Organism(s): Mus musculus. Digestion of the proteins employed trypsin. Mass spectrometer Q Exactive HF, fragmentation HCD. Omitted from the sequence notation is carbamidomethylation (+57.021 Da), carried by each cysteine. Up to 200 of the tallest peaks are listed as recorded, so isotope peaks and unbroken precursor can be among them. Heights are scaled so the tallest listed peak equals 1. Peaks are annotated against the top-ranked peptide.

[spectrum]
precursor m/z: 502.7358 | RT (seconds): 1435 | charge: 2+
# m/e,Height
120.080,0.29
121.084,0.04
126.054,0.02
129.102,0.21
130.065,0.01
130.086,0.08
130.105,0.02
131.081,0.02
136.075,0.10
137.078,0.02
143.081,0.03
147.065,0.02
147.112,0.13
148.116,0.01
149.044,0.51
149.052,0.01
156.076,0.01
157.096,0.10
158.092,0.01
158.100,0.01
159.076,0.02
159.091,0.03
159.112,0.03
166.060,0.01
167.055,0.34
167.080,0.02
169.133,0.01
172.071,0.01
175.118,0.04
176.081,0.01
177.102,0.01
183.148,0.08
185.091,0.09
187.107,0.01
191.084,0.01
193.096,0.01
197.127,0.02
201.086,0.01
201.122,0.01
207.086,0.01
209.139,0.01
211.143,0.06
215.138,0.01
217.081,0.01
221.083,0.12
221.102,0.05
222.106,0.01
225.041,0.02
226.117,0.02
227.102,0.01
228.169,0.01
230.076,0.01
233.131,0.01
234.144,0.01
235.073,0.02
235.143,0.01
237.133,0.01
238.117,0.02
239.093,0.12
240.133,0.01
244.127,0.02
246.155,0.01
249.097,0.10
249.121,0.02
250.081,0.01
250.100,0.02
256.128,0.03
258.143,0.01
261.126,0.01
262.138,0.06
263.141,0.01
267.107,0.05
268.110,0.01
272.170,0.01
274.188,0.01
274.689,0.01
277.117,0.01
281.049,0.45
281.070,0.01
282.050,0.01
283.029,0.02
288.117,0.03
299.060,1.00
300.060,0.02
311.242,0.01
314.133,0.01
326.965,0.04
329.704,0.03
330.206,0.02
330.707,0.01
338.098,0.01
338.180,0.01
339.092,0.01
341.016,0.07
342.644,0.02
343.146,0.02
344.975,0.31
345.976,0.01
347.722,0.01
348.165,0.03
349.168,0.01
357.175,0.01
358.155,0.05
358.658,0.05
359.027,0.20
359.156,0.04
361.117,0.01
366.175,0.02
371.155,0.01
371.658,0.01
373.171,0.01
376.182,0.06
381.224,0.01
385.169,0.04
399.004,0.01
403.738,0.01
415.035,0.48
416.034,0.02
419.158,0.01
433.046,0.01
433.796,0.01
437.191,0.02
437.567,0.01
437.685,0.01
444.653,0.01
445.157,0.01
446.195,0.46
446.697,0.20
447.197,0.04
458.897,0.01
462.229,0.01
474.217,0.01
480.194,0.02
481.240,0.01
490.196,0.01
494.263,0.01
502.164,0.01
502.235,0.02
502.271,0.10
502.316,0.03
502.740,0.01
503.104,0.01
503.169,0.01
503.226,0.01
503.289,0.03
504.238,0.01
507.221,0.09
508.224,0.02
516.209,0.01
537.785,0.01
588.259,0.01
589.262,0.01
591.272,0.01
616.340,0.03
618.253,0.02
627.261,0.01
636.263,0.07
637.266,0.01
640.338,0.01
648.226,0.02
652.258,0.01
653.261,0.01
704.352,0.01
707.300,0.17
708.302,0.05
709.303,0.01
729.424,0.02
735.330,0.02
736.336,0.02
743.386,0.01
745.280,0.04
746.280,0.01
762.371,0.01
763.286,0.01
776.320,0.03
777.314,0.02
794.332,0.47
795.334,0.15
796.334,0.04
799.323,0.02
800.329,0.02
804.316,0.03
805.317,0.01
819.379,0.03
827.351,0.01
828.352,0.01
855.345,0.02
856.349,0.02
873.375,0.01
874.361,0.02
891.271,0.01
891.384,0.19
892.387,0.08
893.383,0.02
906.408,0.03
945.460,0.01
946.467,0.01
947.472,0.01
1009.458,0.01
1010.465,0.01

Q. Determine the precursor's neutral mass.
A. 1003.457 Da, obtained as 2 × (m/z − 1.00728).

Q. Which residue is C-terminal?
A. That is lysine (K).

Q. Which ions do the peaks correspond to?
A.
m/z 794.332: y7
m/z 446.195: y8^2+
m/z 129.102: y1-18
m/z 446.697: y8^2+ 13C
m/z 891.384: y8
m/z 707.300: y6
m/z 795.334: y7 13C
m/z 147.112: y1
m/z 507.221: y4
m/z 130.086: y1-17
m/z 183.148: a2
m/z 892.387: y8 13C
m/z 636.263: y5
m/z 376.182: y3
m/z 211.143: b2
m/z 262.138: y2
m/z 708.302: y6 13C
m/z 447.197: y8^2+ 13C2
m/z 796.334: y7 13C2
m/z 385.169: int(PSAE)
m/z 288.117: int(SAE)
m/z 256.128: int(PSA)
m/z 776.320: y7-18
m/z 893.383: y8 13C2
m/z 508.224: y4 13C
m/z 238.117: int(PSA-18)
m/z 130.105: y1-18 13C
m/z 244.127: y2-18
m/z 437.191: y8-18^2+
m/z 874.361: y8-17
m/z 618.253: y5-18
m/z 516.209: int(PSAEM)
m/z 637.266: y5 13C
m/z 361.117: int(MND)
m/z 263.141: y2 13C
m/z 437.685: y8-17^2+
m/z 873.375: y8-18
m/z 148.116: y1 13C
m/z 709.303: y6 13C2
m/z 490.196: y4-17
m/z 502.740: prec^2+
m/z 419.158: int(SAEM)

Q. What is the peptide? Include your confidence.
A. {"IPSAEMNDK": "99%"}
Looks chimeric with: VSDLESEAR/2 at m/z 503.24, with y1 175.118, b2 187.107, y2 246.155, y4 462.229, y5 591.272, y6 704.352, y7 819.379, y8 906.408